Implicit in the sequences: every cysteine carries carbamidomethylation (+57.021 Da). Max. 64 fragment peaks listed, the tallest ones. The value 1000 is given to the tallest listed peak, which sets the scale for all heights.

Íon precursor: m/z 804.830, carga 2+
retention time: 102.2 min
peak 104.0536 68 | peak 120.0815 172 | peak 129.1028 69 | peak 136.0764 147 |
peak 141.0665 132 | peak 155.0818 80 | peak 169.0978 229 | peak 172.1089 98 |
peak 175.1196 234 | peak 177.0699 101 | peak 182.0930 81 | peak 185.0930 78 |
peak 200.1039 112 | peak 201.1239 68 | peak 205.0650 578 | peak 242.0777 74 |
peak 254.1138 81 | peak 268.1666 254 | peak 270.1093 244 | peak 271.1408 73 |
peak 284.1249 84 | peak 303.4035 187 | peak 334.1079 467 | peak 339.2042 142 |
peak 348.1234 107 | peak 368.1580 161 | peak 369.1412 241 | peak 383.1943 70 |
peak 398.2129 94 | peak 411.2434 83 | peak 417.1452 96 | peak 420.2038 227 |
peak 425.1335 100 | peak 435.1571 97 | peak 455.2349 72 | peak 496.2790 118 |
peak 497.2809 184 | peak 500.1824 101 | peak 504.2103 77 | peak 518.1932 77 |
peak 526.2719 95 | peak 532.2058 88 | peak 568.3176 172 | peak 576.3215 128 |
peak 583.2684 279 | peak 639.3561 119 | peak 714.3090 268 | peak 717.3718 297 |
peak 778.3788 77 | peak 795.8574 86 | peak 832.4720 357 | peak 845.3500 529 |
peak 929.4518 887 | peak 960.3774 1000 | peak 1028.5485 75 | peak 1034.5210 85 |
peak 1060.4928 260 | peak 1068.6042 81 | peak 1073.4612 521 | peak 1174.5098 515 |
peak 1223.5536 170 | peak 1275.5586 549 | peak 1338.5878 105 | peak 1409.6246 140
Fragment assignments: 175.1196 y1 +R, 420.2038 y4 +GGM, 583.2684 y5 +Y, 714.3090 y6 +M, 845.3500 y7 +M, 960.3774 y8 +D, 1073.4612 y9 +I, 1174.5098 y10 +T, 1275.5586 y11 +T, 205.0650 b2 +M(ox)G, 334.1079 b3 +E, 435.1571 b4 +T, 141.0665 b2-CH4SO, 270.1093 b3-CH4SO, 417.1452 b4-H2O, 518.1932 b5-H2O, 177.0699 a2, 104.0536 Imm-M, 136.0764 Imm-Y
Potential peptides:
* M(ox)GETTIDMMYGGMR [99%]
Intensity explained: 48% | Backbone bonds with an ion: 10 of 13

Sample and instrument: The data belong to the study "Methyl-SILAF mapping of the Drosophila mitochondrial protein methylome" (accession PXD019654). Sampled organism(s): Drosophila melanogaster. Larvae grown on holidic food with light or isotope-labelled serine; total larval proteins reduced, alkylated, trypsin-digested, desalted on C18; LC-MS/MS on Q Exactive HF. The peptides come from proteins digested with trypsin. Precursors were fragmented using HCD.